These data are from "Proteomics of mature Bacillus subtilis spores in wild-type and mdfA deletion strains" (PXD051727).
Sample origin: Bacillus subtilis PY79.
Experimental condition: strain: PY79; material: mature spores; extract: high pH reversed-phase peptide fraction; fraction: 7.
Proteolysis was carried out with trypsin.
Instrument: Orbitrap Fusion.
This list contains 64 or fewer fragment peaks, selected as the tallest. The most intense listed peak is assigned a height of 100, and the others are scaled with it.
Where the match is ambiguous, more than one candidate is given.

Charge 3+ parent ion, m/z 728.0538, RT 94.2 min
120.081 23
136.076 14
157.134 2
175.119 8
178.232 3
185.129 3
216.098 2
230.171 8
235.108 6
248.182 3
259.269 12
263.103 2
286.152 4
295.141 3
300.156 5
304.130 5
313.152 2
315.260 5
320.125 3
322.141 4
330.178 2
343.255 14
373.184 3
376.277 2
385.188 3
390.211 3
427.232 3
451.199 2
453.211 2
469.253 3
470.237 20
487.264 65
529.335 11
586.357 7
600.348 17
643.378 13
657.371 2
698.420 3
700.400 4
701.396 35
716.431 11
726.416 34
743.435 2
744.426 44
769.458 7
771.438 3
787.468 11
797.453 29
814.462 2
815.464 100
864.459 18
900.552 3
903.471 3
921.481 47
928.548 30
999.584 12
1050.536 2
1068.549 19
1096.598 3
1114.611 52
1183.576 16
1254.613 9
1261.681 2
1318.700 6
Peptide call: (tmt)-IWGGTALADFGYTIPSQR
Est. probability: 0.99
Molecular formula: C98[13C]4H153N24[15N]O28; Matched intensity: 93%; Bonds covered: 16 of 17; From protein: Mannose-6-phosphate isomerase ManA (manA, O31646); Protein's organism: Bacillus subtilis
Explained peaks: 175.119 y1; 390.211 y3; 487.264 y4; 600.348 y5; 701.396 y6; 864.459 y7; 921.481 y8; 1068.549 y9; 1183.576 y10; 1254.613 y11; 343.255 b1; 529.335 b2; 586.357 b3; 643.378 b4; 744.426 b5; 815.464 b6; 928.548 b7; 999.584 b8; 1114.611 b9; 1261.681 b10; 1318.700 b11; 286.152 y2-NH3; 373.184 y3-NH3; 469.253 y4-H2O; 470.237 y4-NH3; 903.471 y8-H2O; 1050.536 y9-H2O; 726.416 b5-H2O; 797.453 b6-H2O; 1096.598 b9-H2O; 315.260 a1; 716.431 a5; 787.468 a6; 900.552 a7; 157.134 internal-AL-CO; 185.129 internal-AL; 216.098 internal-SQ; 235.108 internal-DF-CO; 263.103 internal-DF; 295.141 internal-PSQ-H2O; 300.156 internal-LAD; 304.130 internal-GYT-H2O; 313.152 internal-PSQ; 320.125 internal-DFG; 322.141 internal-GYT; 120.081 imm F; 136.076 imm Y; 230.171 cleaved tag